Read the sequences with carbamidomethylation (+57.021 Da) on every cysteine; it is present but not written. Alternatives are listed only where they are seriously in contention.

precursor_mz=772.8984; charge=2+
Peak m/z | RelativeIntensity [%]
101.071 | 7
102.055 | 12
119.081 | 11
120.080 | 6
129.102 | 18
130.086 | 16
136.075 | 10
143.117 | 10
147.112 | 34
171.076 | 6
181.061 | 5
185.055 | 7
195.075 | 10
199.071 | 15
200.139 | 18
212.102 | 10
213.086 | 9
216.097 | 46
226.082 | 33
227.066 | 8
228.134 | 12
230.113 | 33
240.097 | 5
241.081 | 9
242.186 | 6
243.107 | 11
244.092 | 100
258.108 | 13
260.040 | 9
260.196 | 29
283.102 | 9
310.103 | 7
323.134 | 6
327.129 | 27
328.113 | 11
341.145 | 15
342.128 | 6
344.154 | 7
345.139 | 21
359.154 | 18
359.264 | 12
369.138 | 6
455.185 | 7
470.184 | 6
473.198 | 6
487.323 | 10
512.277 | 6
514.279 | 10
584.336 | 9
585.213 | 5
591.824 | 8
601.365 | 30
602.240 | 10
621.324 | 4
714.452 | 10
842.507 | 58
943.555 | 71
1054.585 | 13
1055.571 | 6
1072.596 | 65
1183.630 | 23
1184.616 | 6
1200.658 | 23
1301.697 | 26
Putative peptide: NETQETAGLNQVLK - very high
PTMs: none
Mass error: -1.3 ppm
Share of listed intensity explained: 83%
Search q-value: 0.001
Protein: Mitochondrial-processing peptidase subunit alpha-2 (mppA2, Q54F93)
Position in protein: 57-70
Species: Dictyostelium discoideum
Residues the ladder does not order: N1-E2, A7-G8
Ion assignments: {"101.071": "imm Q", "102.055": "imm E", "129.102": "y1-H2O", "130.086": "y1-NH3", "147.112": "y1", "200.139": "int LN-CO", "212.102": "int TQ-H2O", "216.097": "a2", "226.082": "b2-H2O", "227.066": "b2-NH3", "228.134": "int LN", "230.113": "int TQ", "240.097": "int QE-H2O", "242.186": "y2-H2O", "243.107": "int NQ", "244.092": "b2", "258.108": "int QE", "260.196": "y2", "327.129": "b3-H2O", "328.113": "b3-NH3", "341.145": "int ETQ-H2O", "345.139": "b3", "359.154": "int ETQ", "359.264": "y3", "455.185": "b4-H2O", "473.198": "b4", "487.323": "y4", "584.336": "y5-NH3", "585.213": "b5-NH3", "591.824": "y11-H2O^2+", "601.365": "y5", "602.240": "b5", "714.452": "y6", "842.507": "y8", "943.555": "y9", "1054.585": "y10-H2O", "1055.571": "y10-NH3", "1072.596": "y10", "1183.630": "y11-NH3", "1200.658": "y11", "1301.697": "y12"}

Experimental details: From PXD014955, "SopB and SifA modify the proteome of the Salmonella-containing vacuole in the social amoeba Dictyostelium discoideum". Organisms in this study: Dictyostelium discoideum and Salmonella enterica subsp. enterica serovar Typhimurium str. 14028S. Cleavage enzyme: trypsin. Acquisition: HCD on Q Exactive.